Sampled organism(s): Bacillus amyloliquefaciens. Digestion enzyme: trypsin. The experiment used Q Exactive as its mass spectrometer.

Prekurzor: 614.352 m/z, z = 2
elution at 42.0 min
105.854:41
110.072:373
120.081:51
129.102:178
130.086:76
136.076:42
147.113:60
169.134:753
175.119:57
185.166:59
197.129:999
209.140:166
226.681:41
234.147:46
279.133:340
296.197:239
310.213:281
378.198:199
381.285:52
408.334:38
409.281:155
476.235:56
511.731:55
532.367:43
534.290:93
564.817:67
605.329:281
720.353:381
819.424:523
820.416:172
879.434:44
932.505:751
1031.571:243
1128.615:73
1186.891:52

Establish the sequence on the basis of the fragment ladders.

The precursor ion at m/z 614.352 carries charge 2+, so its neutral mass is 1226.689 Da.

Series: y; read from: C-terminus; start: water plus a proton (19.018):
y1 147.113: +128.095 = K
y2 234.147: +87.034 = S
y4 378.198: +144.051 = a gap, perhaps G + S
y? 534.290: +156.092 = a gap, perhaps R, or G + V
y? 605.329: +71.039 = A
y? 720.353: +115.024 = D
y? 819.424: +99.071 = V
y? 932.505: +113.081 = L/I
y? 1031.571: +99.066 = V
y? 1128.615: +97.044 = P
Remainder from the last y ion to MH+: 99.08 = V

b ladder from the N-terminus, baseline proton = 1.007:
b2 197.129: +196.122 = a gap, perhaps P + V
b3 296.197: +99.068 = V
b4 409.281: +113.084 = L/I

Together the steps give VPVLVDA(156.092 Da)(144.051 Da)SK, with each open stretch written as its mass. I and L are not distinguished.

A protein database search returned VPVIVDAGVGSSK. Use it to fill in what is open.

- GV: calculated 156.090, observed 156.092
- GS: calculated 144.053, observed 144.051
Whole peptide: calculated 1226.687 Da, measured 1226.689.

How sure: 99%
What each peak is:
y1	147.113
y2	234.147
y4	378.198
y6	534.290
y7	605.329
y8	720.353
y9	819.424
y10	932.505
y11	1031.571
y12	1128.615
y12++	564.817
b2	197.129
b3	296.197
b4	409.281
y1-H2O	129.102
y1-NH3	130.086
a2	169.134
a4	381.285
int. PVI	310.213